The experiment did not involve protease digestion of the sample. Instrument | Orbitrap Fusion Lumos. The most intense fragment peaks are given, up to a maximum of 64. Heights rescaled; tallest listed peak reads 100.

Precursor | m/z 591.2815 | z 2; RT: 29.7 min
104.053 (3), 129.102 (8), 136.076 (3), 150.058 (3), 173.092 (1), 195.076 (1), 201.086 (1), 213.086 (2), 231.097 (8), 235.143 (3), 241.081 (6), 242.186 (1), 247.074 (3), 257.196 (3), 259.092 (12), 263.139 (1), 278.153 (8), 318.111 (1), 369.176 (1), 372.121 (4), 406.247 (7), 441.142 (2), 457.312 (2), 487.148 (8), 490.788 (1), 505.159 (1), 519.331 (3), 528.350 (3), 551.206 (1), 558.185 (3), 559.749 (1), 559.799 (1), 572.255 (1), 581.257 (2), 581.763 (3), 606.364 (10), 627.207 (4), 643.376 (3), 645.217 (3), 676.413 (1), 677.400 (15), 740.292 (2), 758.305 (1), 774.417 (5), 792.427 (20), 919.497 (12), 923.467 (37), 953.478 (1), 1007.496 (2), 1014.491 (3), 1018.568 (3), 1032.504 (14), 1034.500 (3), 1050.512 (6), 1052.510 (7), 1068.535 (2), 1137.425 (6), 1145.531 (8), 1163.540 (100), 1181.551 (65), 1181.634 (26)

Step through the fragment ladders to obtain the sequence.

In neutral form, the 2+ precursor at m/z 591.2815 has a mass of 1180.548 Da.

With water plus a proton (19.018) as the starting point, the y ladder from the C-terminus reads:
y1 150.058: +131.040 = M
y2 278.153: +128.095 = K
y3 406.247: +128.094 = K
y4 519.331: +113.084 = L/I
y5 606.364: +87.033 = S
y6 677.400: +71.036 = A
y7 792.427: +115.027 = D
y8 923.467: +131.040 = M
y9 1052.510: +129.043 = E
How far from the last y ion to MH+? 129.05 = E

b-ion series, N-terminus onward, starting at 1.007 (a proton):
b2 259.092: +258.085 = tentatively E + E
b4 505.159: +246.067 = tentatively D + M, order unknown
b? 1032.504: +527.345 = a gap, left open
Last b ion to MH+ minus water: 131.04 = M

Matched to EEMDASIKKM, 1180.547 Da calc. The steps do not tell L from I, so the letters chosen there are not shown by the ladders.

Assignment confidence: 99%
Fragment annotation: 104.05 -> immonium M, 150.06 -> y1, 231.10 -> a2, 241.08 -> b2-H2O, 259.09 -> b2, 278.15 -> y2, 318.11 -> int MDA, 372.12 -> b3-H2O, 406.25 -> y3, 457.31 -> int SIKK, 487.15 -> b4-H2O, 505.16 -> b4, 519.33 -> y4, 558.19 -> b5-H2O, 606.36 -> y5, 645.22 -> b6-H2O, 677.40 -> y6, 758.31 -> b7-H2O, 774.42 -> y7-H2O, 792.43 -> y7, 923.47 -> y8, 1014.49 -> b9-H2O, 1032.50 -> b9, 1034.50 -> y9-H2O, 1052.51 -> y9, 1181.55 -> precursor